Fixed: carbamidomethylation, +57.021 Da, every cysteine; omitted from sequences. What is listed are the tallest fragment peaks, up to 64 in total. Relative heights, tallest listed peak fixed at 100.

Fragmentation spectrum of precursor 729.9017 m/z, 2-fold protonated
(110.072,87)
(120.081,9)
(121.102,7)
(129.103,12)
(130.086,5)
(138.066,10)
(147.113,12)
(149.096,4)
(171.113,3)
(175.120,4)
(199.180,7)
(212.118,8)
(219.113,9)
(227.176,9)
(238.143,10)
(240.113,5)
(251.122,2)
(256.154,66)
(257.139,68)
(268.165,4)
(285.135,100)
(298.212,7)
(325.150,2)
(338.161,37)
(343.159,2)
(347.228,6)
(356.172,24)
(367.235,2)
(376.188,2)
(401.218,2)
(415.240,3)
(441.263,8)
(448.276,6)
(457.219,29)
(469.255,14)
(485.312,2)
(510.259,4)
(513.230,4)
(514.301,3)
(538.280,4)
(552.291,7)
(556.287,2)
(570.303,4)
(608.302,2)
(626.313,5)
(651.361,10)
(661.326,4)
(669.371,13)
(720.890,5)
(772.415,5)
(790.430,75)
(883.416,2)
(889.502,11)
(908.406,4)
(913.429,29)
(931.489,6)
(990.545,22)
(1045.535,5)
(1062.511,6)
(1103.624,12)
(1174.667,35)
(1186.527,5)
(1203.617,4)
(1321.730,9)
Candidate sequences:
#1 HFAITVPSGTTSLK | 0.99
PTMs: none
Molecular formula: C66H107N17O20
Theoretical neutral mass: 1457.7878 Da
Backbone bonds with an ion: 9 of 13
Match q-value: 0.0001
From protein: Peptidase, S1A (Chymotrypsin) subfamily (MXAN_1650, Q1DBS1)
Observed mass: 1457.789 Da
Order not fixed by the main ion series: P7-T10, S12-L13
Fragment annotation: 147.113 = y1; 347.228 = y3; 448.276 = y4; 790.430 = y8; 889.502 = y9; 990.545 = y10; 1103.624 = y11; 1174.667 = y12; 1321.730 = y13; 285.135 = b2; 356.172 = b3; 469.255 = b4; 570.303 = b5; 669.371 = b6; 129.103 = y1-H2O; 130.086 = y1-NH3; 772.415 = y8-H2O; 338.161 = b3-H2O; 552.291 = b5-H2O; 651.361 = b6-H2O; 257.139 = a2; 441.263 = a4; 720.890 = parent-H2O²⁺; 219.113 = internal-FA; 343.159 = internal-PSGT; 110.072 = immonium H; 120.081 = immonium F

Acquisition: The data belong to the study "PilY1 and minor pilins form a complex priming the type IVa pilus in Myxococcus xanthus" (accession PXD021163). This one is from Myxococcus xanthus DK 1622. Sample conditions: strain: DK1622 derivative. Protein digestion was performed with trypsin. These spectra were measured on Q Exactive.